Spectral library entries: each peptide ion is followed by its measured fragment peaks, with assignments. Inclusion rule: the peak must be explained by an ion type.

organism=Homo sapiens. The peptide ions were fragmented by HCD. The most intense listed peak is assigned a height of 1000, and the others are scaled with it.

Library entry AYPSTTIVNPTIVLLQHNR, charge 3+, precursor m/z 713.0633
mass=136.075;height=479 <imm Y>
mass=157.096;height=150 <PS-CO internal>
mass=167.079;height=107 <PS-H2O internal>
mass=185.092;height=303 <PS internal>
mass=207.112;height=671 <a(2)+>
mass=235.106;height=173 <b(2)+>
mass=268.130;height=159 <PST-H2O internal>
mass=286.141;height=100 <PST internal>
mass=312.190;height=68 <PTI internal>
mass=387.187;height=168 <PSTT internal>
mass=391.197;height=159 <a(4)+>
mass=419.192;height=1000 <b(4)+>
mass=426.221;height=183 <y(3)+>
mass=440.262;height=74 <y(7)++>
mass=500.271;height=169 <PSTTI internal>
mass=554.280;height=339 <y(4)+>
mass=595.853;height=470 <y(10)++>
mass=599.337;height=105 <PSTTIV internal>
mass=635.030;height=384 <y(17)+++>
mass=652.875;height=296 <y(11)++>
mass=667.360;height=409 <y(5)+>
mass=702.408;height=313 <y(12)++>
mass=758.947;height=134 <y(13)++>
mass=780.446;height=457 <y(6)+>
mass=859.994;height=129 <y(15)++>
mass=860.497;height=218 <y(15)++ 13C>
mass=879.509;height=624 <y(7)+>
mass=903.513;height=276 <y(16)++>
mass=952.028;height=122 <y(17)++>
mass=992.604;height=182 <y(8)+>
mass=1024.552;height=70 <y(18)-H2O++>
mass=1093.650;height=121 <y(9)+>
mass=1190.694;height=757 <y(10)+>
mass=1304.737;height=451 <y(11)+>
mass=1403.808;height=280 <y(12)+>
Estimated probability: 99%

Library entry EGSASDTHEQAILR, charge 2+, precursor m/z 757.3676
mass=110.072;height=68 <imm H>
mass=159.077;height=47 <a(2)+>
mass=175.119;height=500 <y(1)+>
mass=256.093;height=83 <b(3)-H2O+>
mass=288.204;height=189 <y(2)+>
mass=327.132;height=72 <b(4)-H2O+>
mass=401.289;height=89 <y(3)+>
mass=433.747;height=68 <y(7)++>
mass=472.325;height=237 <y(4)+>
mass=484.270;height=248 <y(8)++>
mass=585.301;height=173 <y(10)++>
mass=600.383;height=274 <y(5)+>
mass=620.817;height=183 <y(11)++>
mass=692.845;height=90 <y(13)++>
mass=729.430;height=436 <y(6)+>
mass=748.366;height=1000 <p-H2O++>
mass=767.300;height=62 <b(8)-H2O+>
mass=866.485;height=366 <y(7)+>
mass=967.537;height=231 <y(8)+>
mass=1082.558;height=196 <y(9)+>
mass=1095.438;height=64 <b(11)-H2O+>
mass=1113.440;height=75 <b(11)+>
Estimated probability: 99%

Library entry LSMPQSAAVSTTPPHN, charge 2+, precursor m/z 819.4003
mass=101.072;height=57 <imm Q>
mass=104.053;height=243 <imm M>
mass=110.072;height=75 <imm H>
mass=173.129;height=38 <a(2)+>
mass=198.124;height=57 <PQ-CO internal>
mass=201.124;height=92 <b(2)+>
mass=216.099;height=51 <QS internal>
mass=226.119;height=375 <PQ internal>
mass=242.150;height=39 <AAV internal>
mass=270.120;height=111 <y(2)+>
mass=295.140;height=61 <PQS-H2O internal>
mass=313.151;height=192 <PQS internal>
mass=332.172;height=24 <PPH internal>
mass=357.160;height=24 <MPQ internal>
mass=367.174;height=110 <y(3)+>
mass=384.188;height=108 <PQSA internal>
mass=447.198;height=91 <y(4)-NH3+>
mass=455.226;height=138 <PQSAA internal>
mass=464.226;height=1000 <y(4)+>
mass=554.294;height=106 <PQSAAV internal>
mass=565.272;height=126 <y(5)+>
mass=596.294;height=36 <y(12)-H2O++>
mass=644.821;height=74 <y(13)-H2O++>
mass=645.314;height=91 <y(13)-NH3++>
mass=653.824;height=444 <y(13)++>
mass=666.322;height=57 <y(6)+>
mass=719.342;height=47 <y(14)++>
mass=753.353;height=292 <y(7)+>
mass=852.420;height=182 <y(8)+>
mass=923.460;height=250 <y(9)+>
mass=994.498;height=116 <y(10)+>
mass=1081.529;height=307 <y(11)+>
mass=1306.642;height=220 <y(13)+>
Estimated probability: 99%

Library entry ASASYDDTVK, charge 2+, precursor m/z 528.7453
mass=129.103;height=627 <y(1)-H2O+>
mass=130.086;height=200 <y(1)-NH3+>
mass=131.082;height=1000 <a(2)+>
mass=136.076;height=256 <imm Y>
mass=141.066;height=304 <b(2)-H2O+>
mass=147.113;height=363 <y(1)+>
mass=159.077;height=796 <b(2)+>
mass=212.103;height=353 <b(3)-H2O+>
mass=246.180;height=174 <y(2)+>
mass=347.228;height=193 <y(3)+>
mass=394.125;height=56 <YDD internal>
mass=462.256;height=296 <y(4)+>
mass=577.283;height=369 <y(5)+>
mass=740.346;height=371 <y(6)+>
mass=827.377;height=690 <y(7)+>
mass=898.415;height=405 <y(8)+>
mass=985.439;height=130 <y(9)+>
Estimated probability: 99%

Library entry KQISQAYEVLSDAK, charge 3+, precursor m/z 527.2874
mass=120.082;height=182 <b(2)-H2O++>
mass=129.103;height=310 <y(1)-H2O+>
mass=130.087;height=101 <y(1)-NH3+>
mass=136.077;height=1000 <imm Y>
mass=147.114;height=177 <y(1)+>
mass=201.125;height=124 <y(2)-NH3+>
mass=216.099;height=66 <SQ internal>
mass=218.152;height=346 <y(2)+>
mass=265.120;height=68 <YE-CO internal>
mass=284.169;height=100 <b(5)-H2O++>
mass=287.137;height=52 <SQA internal>
mass=293.116;height=139 <YE internal>
mass=333.179;height=108 <y(3)+>
mass=370.248;height=83 <b(3)+>
mass=420.212;height=409 <y(4)+>
mass=533.297;height=572 <y(5)+>
mass=568.317;height=57 <b(5)-NH3+>
mass=585.340;height=234 <b(5)+>
mass=632.367;height=498 <y(6)+>
mass=639.355;height=97 <b(6)-NH3+>
mass=656.378;height=644 <b(6)+>
mass=743.397;height=150 <y(7)-H2O+>
mass=761.409;height=453 <y(7)+>
mass=819.442;height=136 <b(7)+>
mass=924.474;height=140 <y(8)+>
mass=948.486;height=226 <b(8)+>
Estimated probability: 99%

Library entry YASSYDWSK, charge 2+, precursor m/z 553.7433
mass=129.103;height=269 <y(1)-H2O+>
mass=130.087;height=77 <y(1)-NH3+>
mass=136.076;height=1000 <imm Y>
mass=147.113;height=108 <y(1)+>
mass=159.092;height=62 <imm W>
mass=175.072;height=18 <SS internal>
mass=207.113;height=497 <a(2)+>
mass=234.145;height=79 <y(2)+>
mass=235.108;height=180 <b(2)+>
mass=274.120;height=21 <WS internal>
mass=279.099;height=19 <YD internal>
mass=366.131;height=18 <SYD internal>
mass=420.225;height=131 <y(3)+>
mass=453.163;height=70 <SSYD internal>
mass=535.252;height=69 <y(4)+>
mass=698.318;height=75 <y(5)+>
mass=785.349;height=71 <y(6)+>
mass=854.371;height=27 <y(7)-H2O+>
mass=872.380;height=308 <y(7)+>
mass=925.404;height=32 <y(8)-H2O+>
mass=943.417;height=128 <y(8)+>
Estimated probability: 99%